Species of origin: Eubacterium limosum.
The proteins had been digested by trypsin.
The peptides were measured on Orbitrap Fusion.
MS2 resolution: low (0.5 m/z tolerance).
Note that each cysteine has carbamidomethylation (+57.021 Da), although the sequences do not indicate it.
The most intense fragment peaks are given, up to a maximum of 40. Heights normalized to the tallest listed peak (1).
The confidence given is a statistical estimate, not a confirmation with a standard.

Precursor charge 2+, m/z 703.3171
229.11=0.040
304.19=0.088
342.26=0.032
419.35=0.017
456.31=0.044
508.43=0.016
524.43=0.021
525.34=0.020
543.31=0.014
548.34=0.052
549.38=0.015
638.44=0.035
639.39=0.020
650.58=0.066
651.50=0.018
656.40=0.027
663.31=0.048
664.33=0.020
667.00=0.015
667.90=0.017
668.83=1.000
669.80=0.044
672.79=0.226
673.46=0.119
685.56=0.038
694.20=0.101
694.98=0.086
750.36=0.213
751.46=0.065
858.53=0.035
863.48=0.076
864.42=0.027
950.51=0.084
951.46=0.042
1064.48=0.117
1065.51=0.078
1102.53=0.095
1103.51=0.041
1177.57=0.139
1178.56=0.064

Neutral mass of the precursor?
By the relation M = (m/z − 1.00728) × 2, M is 1404.620 Da.

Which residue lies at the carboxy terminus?
R (arginine).

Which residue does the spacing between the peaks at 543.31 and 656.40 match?
Difference 113.09, in line with leucine or isoleucine (L/I) (residue mass 113.08).

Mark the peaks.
{"y2": 304.19, "y4": 548.34, "y5": 663.31, "y6": 750.36, "y7": 863.48, "y8": 950.51, "y9": 1064.48, "y10": 1177.57, "b2": 229.11, "b3": 342.26, "b4": 456.31, "b5": 543.31, "b6": 656.40, "b8": 858.53, "b10": 1102.53, "b6-H2O": 638.44, "parent-H2O 2+": 694.20, "y4 isotope": 549.38, "y5 isotope": 664.33, "y6 isotope": 751.46, "y7 isotope": 864.42, "y8 isotope": 951.46, "y9 isotope": 1065.51, "b10 isotope": 1103.51, "y10 isotope": 1178.56}

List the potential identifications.
PMINSISDEDER
P(correct): 99%
Lower-ranked matches: none in contention

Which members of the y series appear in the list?
y2, y4, y5, y6, y7, y8, y9 and y10.

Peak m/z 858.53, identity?
Peak m/z 858.53 -> b8: the first 8 residues (PMINSISD), charge 1+.

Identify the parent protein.
Methyltransferase-II (A0A191T864), residues 95 to 106; the same sequence is also encoded elsewhere (other genes: 2).

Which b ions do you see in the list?
b2, b3, b4, b5, b6, b8 and b10.